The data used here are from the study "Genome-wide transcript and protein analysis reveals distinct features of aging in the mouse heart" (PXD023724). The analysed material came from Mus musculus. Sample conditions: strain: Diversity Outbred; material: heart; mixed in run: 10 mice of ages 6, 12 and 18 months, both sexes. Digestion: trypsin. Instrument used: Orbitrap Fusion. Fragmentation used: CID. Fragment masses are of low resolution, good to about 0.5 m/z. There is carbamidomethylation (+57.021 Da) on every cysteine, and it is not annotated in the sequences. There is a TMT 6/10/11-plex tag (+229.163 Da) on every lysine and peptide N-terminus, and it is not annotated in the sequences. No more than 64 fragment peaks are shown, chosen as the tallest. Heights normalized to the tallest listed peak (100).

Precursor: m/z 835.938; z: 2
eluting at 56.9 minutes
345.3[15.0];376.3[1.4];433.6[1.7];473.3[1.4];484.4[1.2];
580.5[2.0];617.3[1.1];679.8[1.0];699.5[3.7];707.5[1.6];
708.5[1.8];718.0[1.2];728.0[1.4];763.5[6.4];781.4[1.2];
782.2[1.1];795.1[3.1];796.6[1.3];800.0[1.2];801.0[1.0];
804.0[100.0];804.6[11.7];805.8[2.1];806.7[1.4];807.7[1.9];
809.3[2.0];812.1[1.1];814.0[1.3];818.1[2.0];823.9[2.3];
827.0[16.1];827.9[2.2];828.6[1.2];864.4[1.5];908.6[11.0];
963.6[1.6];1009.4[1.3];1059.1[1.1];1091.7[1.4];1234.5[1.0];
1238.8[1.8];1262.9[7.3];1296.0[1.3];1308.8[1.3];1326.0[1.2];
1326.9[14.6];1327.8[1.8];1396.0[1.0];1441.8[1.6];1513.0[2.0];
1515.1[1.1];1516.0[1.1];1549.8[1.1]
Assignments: y3 580.5; y6 908.6; y10 1326.9; b1 345.3; b5 763.5; b8 1091.7; parent-H2O(2+) 827.0; y10 M+1 1327.8
Potential peptides:
1. N(deam)GVM(ox)DTVQFGK, confident, 98%
Modifications: deamidation on N1 and oxidation on M4
Formula: C67[13C]8H121N15[15N]2O23S
Bond coverage: 3 of 10
Taxon: Mus musculus
Measured neutral mass: 1669.861 Da